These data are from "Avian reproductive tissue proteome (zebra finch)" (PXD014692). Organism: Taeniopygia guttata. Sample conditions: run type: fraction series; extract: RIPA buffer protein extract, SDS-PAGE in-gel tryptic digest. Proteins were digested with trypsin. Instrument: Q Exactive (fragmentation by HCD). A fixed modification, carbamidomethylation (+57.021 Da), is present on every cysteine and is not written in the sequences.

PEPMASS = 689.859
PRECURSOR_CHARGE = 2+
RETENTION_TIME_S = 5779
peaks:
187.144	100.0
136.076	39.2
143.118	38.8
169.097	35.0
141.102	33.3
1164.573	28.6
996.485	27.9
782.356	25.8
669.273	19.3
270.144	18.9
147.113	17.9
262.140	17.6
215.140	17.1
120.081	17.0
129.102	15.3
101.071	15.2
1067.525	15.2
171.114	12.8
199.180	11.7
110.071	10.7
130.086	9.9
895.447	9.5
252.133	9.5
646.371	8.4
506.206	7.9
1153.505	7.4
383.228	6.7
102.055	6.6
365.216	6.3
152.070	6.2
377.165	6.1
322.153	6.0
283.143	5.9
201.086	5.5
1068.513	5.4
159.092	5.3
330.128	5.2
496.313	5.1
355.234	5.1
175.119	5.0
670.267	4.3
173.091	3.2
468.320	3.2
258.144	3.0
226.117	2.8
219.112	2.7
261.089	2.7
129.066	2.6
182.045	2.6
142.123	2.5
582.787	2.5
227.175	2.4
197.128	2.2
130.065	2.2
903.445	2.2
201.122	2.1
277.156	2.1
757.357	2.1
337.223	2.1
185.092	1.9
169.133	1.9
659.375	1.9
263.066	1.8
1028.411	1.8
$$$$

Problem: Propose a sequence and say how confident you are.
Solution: TIPATILYEDDK 0.99

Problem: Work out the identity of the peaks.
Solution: y1 = 147.113 | y2 = 262.140 | y3 = 377.165 | y4 = 506.206 | y5 = 669.273 | y6 = 782.356 | y7 = 895.447 | y8 = 996.485 | y9 = 1067.525 | y10 = 1164.573 | y10^2+ = 582.787 | b2 = 215.140 | b4 = 383.228 | y1-18 = 129.102 | y1-17 = 130.086 | b2-18 = 197.128 | b4-18 = 365.216 | a2 = 187.144 | a4 = 355.234 | internal-PA-28 = 141.102 | internal-PA = 169.097 | internal-AT = 173.091 | internal-IL-28 = 199.180 | internal-IL = 227.175 | internal-PAT-18 = 252.133 | internal-PAT = 270.144 | internal-LY = 277.156 | internal-PATIL = 496.313 | internal-PATILY = 659.375 | immonium E = 102.055 | immonium Y = 136.076

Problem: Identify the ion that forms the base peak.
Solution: mz=187.144; ion=a2; description=the first 2 residues (TI), charge 1+, minus CO